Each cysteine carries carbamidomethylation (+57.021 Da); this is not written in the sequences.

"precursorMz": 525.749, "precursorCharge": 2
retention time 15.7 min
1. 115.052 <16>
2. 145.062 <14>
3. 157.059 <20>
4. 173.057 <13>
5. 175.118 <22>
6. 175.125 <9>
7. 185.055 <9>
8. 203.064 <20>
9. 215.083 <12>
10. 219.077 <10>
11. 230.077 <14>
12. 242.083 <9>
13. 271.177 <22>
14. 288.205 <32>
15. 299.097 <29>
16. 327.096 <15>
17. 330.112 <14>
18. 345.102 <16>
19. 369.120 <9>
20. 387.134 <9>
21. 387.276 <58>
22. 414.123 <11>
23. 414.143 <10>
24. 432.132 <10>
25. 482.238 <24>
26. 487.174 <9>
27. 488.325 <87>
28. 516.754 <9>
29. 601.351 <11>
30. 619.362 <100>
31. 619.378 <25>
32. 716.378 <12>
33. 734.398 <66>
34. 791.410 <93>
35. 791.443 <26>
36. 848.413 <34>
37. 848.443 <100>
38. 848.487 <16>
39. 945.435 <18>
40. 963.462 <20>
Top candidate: SDGGDMTVIR
Assignment confidence: high
Also possible: nothing close
Molecular formula: C41H71N13O17S | Explained intensity: 78% | Bond coverage: 9 of 9 | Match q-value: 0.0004 | Residues the ladder does not order: none
Identified fragments: 115.052 [GG internal]; 145.062 [DG-CO internal]; 173.057 [DG internal]; 175.118 [y1]; 185.055 [b2-H2O]; 203.064 [b2]; 230.077 [DGG internal]; 242.083 [b3-H2O]; 271.177 [y2-NH3]; 288.205 [y2]; 299.097 [b4-H2O]; 387.276 [y3]; 414.123 [b5-H2O]; 432.132 [b5]; 482.238 [y9 2+]; 488.325 [y4]; 516.754 [p-H2O 2+]; 601.351 [y5-H2O]; 619.362 [y5]; 716.378 [y6-H2O]; 734.398 [y6]; 791.410 [y7]; 848.443 [y8]; 945.435 [y9-H2O]; 963.462 [y9]

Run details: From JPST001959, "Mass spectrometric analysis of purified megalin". The sample analysed here came from Rattus rattus. Conditions of this sample: extract: purified megalin with co-purified proteins. The digesting enzyme was trypsin. Instrument used: TripleTOF 5600.